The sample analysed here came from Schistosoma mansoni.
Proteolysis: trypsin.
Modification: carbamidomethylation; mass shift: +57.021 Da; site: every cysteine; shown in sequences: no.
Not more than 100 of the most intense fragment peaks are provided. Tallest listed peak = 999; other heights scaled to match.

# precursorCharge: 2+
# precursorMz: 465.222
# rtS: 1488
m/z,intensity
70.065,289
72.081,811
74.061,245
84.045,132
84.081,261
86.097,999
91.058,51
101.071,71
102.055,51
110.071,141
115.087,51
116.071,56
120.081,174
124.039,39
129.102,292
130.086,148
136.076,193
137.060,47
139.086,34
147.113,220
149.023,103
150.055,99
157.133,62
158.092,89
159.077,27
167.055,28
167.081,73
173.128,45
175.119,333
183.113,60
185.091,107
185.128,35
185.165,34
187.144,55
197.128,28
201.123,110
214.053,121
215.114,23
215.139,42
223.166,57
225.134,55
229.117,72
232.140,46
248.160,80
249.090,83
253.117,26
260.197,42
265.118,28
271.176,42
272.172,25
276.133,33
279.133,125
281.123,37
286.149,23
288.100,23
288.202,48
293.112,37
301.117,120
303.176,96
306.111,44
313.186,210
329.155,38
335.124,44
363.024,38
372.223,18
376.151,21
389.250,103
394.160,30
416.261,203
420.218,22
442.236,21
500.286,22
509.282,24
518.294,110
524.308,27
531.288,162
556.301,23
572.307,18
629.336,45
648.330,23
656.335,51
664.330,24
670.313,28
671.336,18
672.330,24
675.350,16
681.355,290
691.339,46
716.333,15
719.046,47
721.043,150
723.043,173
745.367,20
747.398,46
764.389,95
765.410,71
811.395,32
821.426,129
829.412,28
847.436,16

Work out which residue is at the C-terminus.
Arginine, i.e. R.

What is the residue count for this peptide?
Peptide length = 7 residues.

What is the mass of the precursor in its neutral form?
(m/z − 1.00728) × 2 = 928.429 Da.

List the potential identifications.
TM(+15.99)YETLR - 99%

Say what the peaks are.
y1 at 175.119, y2 at 288.202, y3 at 389.250, y4 at 518.294, y5 at 681.355, b2 at 249.090, y1-NH3 at 158.092, y2-NH3 at 271.176, y3-NH3 at 372.223, y4-H2O at 500.286, y5-NH3 at 664.330, y6-CH4SO at 764.389, b2-CH4SO at 185.091, a1 at 74.061, int YET-H2O at 376.151, int YET at 394.160, Imm-E-H2O at 84.045, Imm-L/I at 86.097, Imm-E at 102.055, Imm-Y at 136.076

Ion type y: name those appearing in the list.
y1, y2, y3, y4 and y5.

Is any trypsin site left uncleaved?
No, none.

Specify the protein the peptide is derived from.
Tropomyosin-1 (A0A5K4FBW8), residues 229 to 235.

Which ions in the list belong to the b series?
b2.